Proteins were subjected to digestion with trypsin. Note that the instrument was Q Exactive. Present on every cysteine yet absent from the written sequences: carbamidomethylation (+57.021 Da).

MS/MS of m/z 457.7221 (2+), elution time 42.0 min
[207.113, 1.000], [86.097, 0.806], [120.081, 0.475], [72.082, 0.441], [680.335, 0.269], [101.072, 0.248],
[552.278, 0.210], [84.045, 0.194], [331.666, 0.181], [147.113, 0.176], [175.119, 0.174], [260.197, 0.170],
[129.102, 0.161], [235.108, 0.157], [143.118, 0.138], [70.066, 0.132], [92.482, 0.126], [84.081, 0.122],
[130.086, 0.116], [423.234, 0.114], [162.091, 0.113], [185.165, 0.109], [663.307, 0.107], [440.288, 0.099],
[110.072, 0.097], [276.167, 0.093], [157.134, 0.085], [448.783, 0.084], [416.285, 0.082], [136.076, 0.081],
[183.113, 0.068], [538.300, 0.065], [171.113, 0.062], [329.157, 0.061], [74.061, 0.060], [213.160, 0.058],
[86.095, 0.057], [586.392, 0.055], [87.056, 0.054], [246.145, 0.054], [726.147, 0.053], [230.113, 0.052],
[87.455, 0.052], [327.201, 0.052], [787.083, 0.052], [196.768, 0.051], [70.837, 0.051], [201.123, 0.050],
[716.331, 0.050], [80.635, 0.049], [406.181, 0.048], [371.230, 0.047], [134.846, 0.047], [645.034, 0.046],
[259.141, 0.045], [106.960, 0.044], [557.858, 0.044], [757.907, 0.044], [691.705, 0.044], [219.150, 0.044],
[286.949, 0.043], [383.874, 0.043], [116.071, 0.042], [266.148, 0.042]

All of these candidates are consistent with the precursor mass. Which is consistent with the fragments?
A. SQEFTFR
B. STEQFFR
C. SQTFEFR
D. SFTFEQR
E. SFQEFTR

E (SFQEFTR). In terms of matched b and y ions, the counts are 2 for A, 1 for B, 1 for C, 3 for D and 6 for E.

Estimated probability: 99%
Assigned peaks: imm T at 74.061 | imm E-H2O at 84.045 | imm Q at 101.072 | imm F at 120.081 | y1 at 175.119 | a2 at 207.113 | b2 at 235.108 | y2-NH3 at 259.141 | y2 at 276.167 | y5-H2O 2+ at 331.666 | y3 at 423.234 | y4 at 552.278 | y5-NH3 at 663.307 | y5 at 680.335